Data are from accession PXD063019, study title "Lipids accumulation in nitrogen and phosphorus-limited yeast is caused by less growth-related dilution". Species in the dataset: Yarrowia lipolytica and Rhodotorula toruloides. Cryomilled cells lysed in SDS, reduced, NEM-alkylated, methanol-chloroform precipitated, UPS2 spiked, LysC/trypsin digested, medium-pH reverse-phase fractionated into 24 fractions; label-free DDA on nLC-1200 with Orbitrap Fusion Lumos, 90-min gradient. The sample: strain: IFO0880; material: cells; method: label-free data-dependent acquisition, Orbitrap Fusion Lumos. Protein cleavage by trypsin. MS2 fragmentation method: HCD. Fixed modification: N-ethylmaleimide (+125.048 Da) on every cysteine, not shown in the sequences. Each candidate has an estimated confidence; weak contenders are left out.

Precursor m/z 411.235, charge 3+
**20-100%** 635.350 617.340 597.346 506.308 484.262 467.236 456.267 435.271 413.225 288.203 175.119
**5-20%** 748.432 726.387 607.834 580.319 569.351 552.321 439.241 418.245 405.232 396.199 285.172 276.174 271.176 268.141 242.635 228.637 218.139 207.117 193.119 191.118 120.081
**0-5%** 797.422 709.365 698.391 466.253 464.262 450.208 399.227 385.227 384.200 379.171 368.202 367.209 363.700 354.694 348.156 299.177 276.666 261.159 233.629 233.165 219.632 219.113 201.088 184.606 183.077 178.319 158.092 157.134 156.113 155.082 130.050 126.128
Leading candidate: QRQALEAFLR 99%
Elemental formula: C54H90N18O15
Calculated monoisotopic mass: 1230.6833 Da
Bond coverage: 8 of 9
Precursor neutral mass: 1230.683 Da
Residues the ladder does not order: R2-Q3
Peak identities: 120.08 (Imm-F); 158.09 (y1-17); 175.12 (y1); 183.08 (int EA-18); 191.12 (int AF-28); 201.09 (int EA); 207.12 (b3^2+); 218.14 (y3^2+); 219.11 (int AF); 233.17 (int FL-28); 233.63 (b4-18^2+); 242.64 (b4^2+); 261.16 (int FL); 268.14 (b2-17); 271.18 (y2-17); 288.20 (y2); 299.18 (b5^2+); 348.16 (int EAF); 354.69 (b6-18^2+); 363.70 (b6^2+); 385.23 (a3); 396.20 (b3-17); 405.23 (prec-18^3+); 413.23 (b3); 418.25 (y3-17); 435.27 (y3); 456.27 (a4); 466.25 (b4-18); 467.24 (b4-17); 484.26 (b4); 506.31 (y4); 552.32 (y9^2+); 569.35 (a5); 580.32 (b5-17); 597.35 (b5); 617.34 (y5-18); 635.35 (y5); 698.39 (a6); 709.37 (b6-17); 726.39 (b6); 748.43 (y6); 797.42 (b7)